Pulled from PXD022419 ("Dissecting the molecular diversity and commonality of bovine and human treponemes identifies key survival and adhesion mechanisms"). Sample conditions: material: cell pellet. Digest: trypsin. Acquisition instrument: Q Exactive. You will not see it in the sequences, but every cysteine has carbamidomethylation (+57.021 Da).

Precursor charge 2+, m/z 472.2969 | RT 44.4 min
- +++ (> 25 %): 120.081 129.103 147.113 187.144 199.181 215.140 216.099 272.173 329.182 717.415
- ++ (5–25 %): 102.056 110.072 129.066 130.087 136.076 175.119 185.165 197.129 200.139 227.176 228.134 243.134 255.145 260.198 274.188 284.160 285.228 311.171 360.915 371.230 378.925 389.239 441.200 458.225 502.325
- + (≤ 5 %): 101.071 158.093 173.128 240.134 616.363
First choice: LITNIELK, 0.95 or LITNIEIK, 0.05
The I/L forms fit the peaks equally well.
Monoisotopic mass: 942.5750 Da
Intensity explained: 49%
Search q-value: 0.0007
Neutral mass: 942.579 Da
Peaks accounted for for the leading candidate: y1 = 147.11 | y2 = 260.20 | y3 = 389.24 | y4 = 502.33 | y5 = 616.36 | y6 = 717.42 | b2 = 227.18 | y1-H2O = 129.10 | y1-NH3 = 130.09 | y3-H2O = 371.23 | a2 = 199.18 | int. ITN-H2O = 311.17 | int. ITN = 329.18 | int. TNIE = 458.23 | Imm-E = 102.06